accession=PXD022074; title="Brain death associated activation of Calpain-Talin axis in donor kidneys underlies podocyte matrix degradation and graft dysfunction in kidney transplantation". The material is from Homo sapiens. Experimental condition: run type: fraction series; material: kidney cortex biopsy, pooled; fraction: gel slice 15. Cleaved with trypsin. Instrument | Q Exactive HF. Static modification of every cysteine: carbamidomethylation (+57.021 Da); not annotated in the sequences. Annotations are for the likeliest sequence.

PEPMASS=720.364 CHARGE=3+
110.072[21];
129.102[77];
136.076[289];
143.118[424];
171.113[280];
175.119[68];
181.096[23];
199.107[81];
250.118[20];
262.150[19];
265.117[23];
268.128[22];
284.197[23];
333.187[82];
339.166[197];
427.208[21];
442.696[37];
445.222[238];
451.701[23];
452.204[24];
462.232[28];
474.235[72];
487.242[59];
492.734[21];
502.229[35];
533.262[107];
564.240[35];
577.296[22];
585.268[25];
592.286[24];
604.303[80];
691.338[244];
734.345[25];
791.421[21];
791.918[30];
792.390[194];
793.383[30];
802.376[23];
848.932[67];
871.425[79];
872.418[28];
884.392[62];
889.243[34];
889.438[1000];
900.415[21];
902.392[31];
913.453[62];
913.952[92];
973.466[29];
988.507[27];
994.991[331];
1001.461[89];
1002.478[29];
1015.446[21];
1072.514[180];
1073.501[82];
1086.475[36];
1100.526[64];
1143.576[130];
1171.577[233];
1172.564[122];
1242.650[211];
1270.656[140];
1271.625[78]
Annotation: 175.119 y1, 262.150 y2, 333.187 y3, 462.232 y4, 533.262 y5, 604.303 y6, 691.338 y7, 792.390 y8, 889.438 y9, 445.222 y9++, 988.507 y10, 791.421 y16++, 848.932 y17++, 913.453 y18++, 994.991 y19++, 171.113 b2, 734.345 b6, 1072.514 b10, 1171.577 b11, 1270.656 b12, 913.952 b18++, 871.425 y9-H2O, 872.418 y9-NH3, 577.296 b11-H2O++, 143.118 a2, 1143.576 a11, 1242.650 a12, 181.096 PT-H2O internal, 199.107 PT internal, 339.166 PPGS internal, 564.240 YEDR internal, 136.076 Imm-Y, 791.918 y16++ iso1
Top hit: AVYEDRPPGSVVPTSAAEASR (99%)
Molecular formula: C92H147N27O33
Calculated mass: 2158.0655 Da
Explained intensity: 80%
Cleavages seen: 16 of 20
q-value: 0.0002
Species: Homo sapiens
Measured neutral mass: 2158.070 Da